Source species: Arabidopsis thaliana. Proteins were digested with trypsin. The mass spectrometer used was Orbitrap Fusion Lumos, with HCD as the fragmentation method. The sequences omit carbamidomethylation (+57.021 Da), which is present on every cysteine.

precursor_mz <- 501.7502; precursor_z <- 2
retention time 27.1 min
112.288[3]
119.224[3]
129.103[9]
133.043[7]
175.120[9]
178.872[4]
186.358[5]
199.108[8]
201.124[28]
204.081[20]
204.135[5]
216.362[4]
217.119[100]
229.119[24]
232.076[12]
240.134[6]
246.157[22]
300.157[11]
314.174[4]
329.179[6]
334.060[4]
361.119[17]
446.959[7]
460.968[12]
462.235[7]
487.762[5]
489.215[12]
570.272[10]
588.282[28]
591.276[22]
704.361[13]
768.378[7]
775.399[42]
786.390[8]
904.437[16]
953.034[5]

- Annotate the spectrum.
  y2 = 217.119, b2 = 232.076, b3 = 361.119, b4 = 489.215, b5 = 588.282, b7 = 786.390, y2-H2O = 199.108, y3-H2O = 300.157, b5-H2O = 570.272, b7-H2O = 768.378, a1 = 133.043, a2 = 204.081

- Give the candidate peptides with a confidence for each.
  CAEKVPTPT
How sure: very strong

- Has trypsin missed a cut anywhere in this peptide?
  1, C-terminal to K4.

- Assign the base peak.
  The ion observed at m/z 217.119 is y2. It represents the last 2 residues (PT), charge 1+.

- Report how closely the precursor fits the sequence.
  From the calculated m/z, 501.7499, an error of +0.7 ppm follows.

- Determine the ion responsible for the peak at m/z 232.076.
  m/z: 232.076 | Ion: b2 | Description: the first 2 residues (CA), charge 1+